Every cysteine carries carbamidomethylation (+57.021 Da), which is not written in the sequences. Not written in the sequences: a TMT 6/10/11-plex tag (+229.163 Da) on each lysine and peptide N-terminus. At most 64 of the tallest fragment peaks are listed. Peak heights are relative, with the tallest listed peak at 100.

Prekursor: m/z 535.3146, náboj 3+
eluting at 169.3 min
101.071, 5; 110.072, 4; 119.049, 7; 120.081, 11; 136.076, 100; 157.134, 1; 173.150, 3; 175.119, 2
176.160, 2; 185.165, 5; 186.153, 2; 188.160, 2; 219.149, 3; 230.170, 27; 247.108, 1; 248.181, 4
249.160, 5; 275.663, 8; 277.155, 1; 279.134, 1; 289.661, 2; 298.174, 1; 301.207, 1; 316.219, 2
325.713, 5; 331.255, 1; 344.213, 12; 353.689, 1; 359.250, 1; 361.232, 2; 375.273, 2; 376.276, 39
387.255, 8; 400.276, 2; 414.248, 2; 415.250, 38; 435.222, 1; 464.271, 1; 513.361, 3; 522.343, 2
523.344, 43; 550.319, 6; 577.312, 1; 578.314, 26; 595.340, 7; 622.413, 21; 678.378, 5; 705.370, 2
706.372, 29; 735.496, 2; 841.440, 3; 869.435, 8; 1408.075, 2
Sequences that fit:
  NAYQYIVFK [almost certain, 99%]
Modifications: only the fixed ones
Elemental formula: C72[13C]8H120N14[15N]2O18
Calculated mass: 1602.9176 Da
Precursor mass error: +2.7 ppm
Intensity explained: 84%
Protein: Actin depolymerizing factor ADF/cofilin (ADF, R1D9G4)
Organism: Emiliania huxleyi
Neutral mass: 1602.922 Da
Order taken from the database: none
Fragment ions: y1 at 376.28 | y2 at 523.34 | y3 at 622.41 | y4 at 735.50 | y7++ at 595.34 | b1 at 344.21 | b2 at 415.25 | b3 at 578.31 | b4 at 706.37 | b5 at 869.44 | y1-NH3 at 359.25 | a1 at 316.22 | a2 at 387.26 | a3 at 550.32 | a4 at 678.38 | a5 at 841.44 | internal YI-CO at 249.16 | internal YI at 277.16 | imm. Q at 101.07 | imm. F at 120.08 | imm. Y at 136.08 | cleaved tag at 230.17

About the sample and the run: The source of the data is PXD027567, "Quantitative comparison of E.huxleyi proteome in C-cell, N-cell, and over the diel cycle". This one is from Emiliania huxleyi. Proteolysis: trypsin. The peptide ions were fragmented by HCD; the mass spectrometer was Q Exactive HF.